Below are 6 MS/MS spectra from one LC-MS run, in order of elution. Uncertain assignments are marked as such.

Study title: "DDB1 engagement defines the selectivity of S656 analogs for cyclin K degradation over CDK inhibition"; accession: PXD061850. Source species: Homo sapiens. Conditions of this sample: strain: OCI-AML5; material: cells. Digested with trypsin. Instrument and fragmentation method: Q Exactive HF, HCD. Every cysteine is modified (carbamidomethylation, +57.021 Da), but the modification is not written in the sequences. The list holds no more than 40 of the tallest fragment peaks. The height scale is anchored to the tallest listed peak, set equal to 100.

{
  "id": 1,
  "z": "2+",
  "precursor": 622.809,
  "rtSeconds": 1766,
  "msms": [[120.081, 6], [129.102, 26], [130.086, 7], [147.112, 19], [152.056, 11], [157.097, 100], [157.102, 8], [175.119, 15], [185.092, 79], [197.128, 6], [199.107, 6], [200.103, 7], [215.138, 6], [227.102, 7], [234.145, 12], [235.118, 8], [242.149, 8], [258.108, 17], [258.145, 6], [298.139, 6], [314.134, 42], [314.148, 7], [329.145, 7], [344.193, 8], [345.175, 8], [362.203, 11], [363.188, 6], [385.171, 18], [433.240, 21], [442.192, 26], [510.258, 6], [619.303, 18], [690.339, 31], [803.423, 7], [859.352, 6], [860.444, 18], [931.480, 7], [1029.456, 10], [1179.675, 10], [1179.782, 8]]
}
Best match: [+26.0157]-SAEAGIAGEAQSK - 90%
Fragment annotation: 129.10 = y1-H2O, 130.09 = y1-NH3, 147.11 = y1, 157.10 = a2, 185.09 = b2, 200.10 = AQ internal, 234.15 = y2, 242.15 = AGI internal, 258.11 = EAG internal, 314.13 = b3, 329.15 = EAQ internal, 344.19 = y3-H2O, 345.18 = y3-NH3, 362.20 = y3, 385.17 = b4, 433.24 = y4, 442.19 = b5, 619.30 = y6, 690.34 = y7, 803.42 = y8, 860.44 = y9, 931.48 = y10

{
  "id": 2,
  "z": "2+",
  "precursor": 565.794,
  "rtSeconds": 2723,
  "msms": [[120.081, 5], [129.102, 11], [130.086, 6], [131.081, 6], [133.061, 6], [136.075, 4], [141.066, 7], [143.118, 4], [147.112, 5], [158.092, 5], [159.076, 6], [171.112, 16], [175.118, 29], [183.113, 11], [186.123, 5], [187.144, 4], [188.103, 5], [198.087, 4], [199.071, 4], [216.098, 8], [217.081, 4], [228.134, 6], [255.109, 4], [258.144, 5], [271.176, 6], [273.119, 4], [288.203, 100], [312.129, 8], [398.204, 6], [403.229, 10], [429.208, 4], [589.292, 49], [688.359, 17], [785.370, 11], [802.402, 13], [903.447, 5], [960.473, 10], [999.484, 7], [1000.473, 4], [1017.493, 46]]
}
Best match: IGGTNVGEDIR - 99%
Fragment annotation: 131.08 = GT-CO internal, 141.07 = GT-H2O internal, 143.12 = a2, 158.09 = y1-NH3, 159.08 = GT internal, 171.11 = b2, 175.12 = y1, 188.10 = TN-CO internal, 198.09 = TN-H2O internal, 216.10 = TN internal, 228.13 = b3, 255.11 = GTN-H2O internal, 271.18 = y2-NH3, 273.12 = GTN internal, 288.20 = y2, 403.23 = y3, 589.29 = y5, 688.36 = y6, 785.37 = y7-NH3, 802.40 = y7, 903.45 = y8, 960.47 = y9, 999.48 = y10-H2O, 1000.47 = y10-NH3, 1017.49 = y10

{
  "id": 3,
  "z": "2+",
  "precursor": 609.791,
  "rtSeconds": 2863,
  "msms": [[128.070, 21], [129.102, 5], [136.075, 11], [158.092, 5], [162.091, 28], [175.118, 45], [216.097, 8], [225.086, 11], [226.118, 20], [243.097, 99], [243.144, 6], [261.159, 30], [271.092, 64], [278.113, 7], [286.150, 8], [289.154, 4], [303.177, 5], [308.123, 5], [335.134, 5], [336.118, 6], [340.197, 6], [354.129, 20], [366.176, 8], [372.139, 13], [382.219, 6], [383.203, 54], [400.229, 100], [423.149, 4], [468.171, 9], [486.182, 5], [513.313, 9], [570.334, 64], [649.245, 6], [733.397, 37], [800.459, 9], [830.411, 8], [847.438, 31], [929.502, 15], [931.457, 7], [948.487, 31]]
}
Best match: [+26.0157]-DETNYGIPQR - 90%
Fragment annotation: 136.08 = imm. Y, 158.09 = y1-NH3, 175.12 = y1, 216.10 = TN internal, 226.12 = PQ internal, 243.10 = a2, 271.09 = b2, 278.11 = NY internal, 286.15 = y2-NH3, 303.18 = y2, 335.13 = NYG internal, 354.13 = b3-H2O, 372.14 = b3, 382.22 = y3-H2O, 383.20 = y3-NH3, 400.23 = y3, 468.17 = b4-H2O, 486.18 = b4, 513.31 = y4, 570.33 = y5, 649.25 = b5, 733.40 = y6, 830.41 = y7-NH3, 847.44 = y7, 931.46 = y8-NH3, 948.49 = y8

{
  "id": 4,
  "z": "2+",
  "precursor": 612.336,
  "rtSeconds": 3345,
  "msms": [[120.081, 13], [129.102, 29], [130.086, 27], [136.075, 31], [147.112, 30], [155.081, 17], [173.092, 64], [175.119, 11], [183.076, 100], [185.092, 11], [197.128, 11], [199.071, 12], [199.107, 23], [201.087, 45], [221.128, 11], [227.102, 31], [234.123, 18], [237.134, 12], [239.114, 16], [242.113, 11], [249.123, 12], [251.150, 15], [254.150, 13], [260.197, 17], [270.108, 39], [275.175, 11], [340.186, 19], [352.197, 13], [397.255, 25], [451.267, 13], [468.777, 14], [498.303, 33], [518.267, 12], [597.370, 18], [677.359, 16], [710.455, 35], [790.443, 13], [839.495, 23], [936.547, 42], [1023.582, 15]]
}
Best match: [+26.0157]-SSSPELVTHLK - 85%; or something unlisted - 15%
Fragment annotation: 129.10 = y1-H2O, 130.09 = y1-NH3, 147.11 = y1, 173.09 = a2, 183.08 = b2-H2O, 185.09 = SP internal, 199.11 = PE-CO internal, 201.09 = b2, 227.10 = PE internal, 239.11 = TH internal, 251.15 = HL internal, 260.20 = y2, 270.11 = b3-H2O, 340.19 = PEL internal, 352.20 = THL internal, 397.26 = y3, 451.27 = LVTH internal, 468.78 = y8++, 498.30 = y4, 597.37 = y5, 677.36 = PELVTH internal, 710.46 = y6, 839.50 = y7, 936.55 = y8, 1023.58 = y9

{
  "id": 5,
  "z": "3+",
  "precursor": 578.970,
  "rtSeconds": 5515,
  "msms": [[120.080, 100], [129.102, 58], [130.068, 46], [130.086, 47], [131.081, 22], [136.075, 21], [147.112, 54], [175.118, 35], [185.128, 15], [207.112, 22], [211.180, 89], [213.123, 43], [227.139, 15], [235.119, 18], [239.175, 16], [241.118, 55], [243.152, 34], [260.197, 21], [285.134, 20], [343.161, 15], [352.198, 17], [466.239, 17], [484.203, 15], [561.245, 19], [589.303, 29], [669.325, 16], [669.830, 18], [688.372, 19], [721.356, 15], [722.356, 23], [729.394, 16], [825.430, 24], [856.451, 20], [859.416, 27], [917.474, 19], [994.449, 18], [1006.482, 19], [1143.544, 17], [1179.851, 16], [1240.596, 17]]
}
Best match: [+26.0157]-VDQDSALHNDLQILK - 40%; or something unlisted - 60%
Fragment annotation: 129.10 = y1-H2O, 130.09 = y1-NH3, 147.11 = y1, 213.12 = a2, 241.12 = b2, 260.20 = y2, 343.16 = NDL internal, 484.20 = b4, 561.25 = b10++

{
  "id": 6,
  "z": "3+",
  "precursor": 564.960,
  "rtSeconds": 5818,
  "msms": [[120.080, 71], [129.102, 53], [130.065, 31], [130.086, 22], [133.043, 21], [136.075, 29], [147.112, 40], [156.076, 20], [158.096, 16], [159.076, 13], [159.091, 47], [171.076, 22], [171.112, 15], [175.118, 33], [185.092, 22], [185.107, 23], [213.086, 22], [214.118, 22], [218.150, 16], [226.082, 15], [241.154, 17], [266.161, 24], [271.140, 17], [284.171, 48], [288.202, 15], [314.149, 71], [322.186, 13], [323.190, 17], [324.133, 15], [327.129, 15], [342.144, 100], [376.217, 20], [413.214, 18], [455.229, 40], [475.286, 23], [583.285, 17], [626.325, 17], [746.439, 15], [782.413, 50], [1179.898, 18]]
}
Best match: [+26.0157]-EWIQNTLGVNVEHK - 90%
Fragment annotation: 129.10 = y1-H2O, 130.09 = y1-NH3, 147.11 = y1, 159.09 = imm. W, 171.11 = LG internal, 214.12 = VN internal, 266.16 = y2-H2O, 271.14 = GVN internal, 284.17 = y2, 314.15 = a2, 324.13 = b2-H2O, 342.14 = b2, 413.21 = y3, 455.23 = b3, 583.29 = b4, 626.33 = y5, 782.41 = y7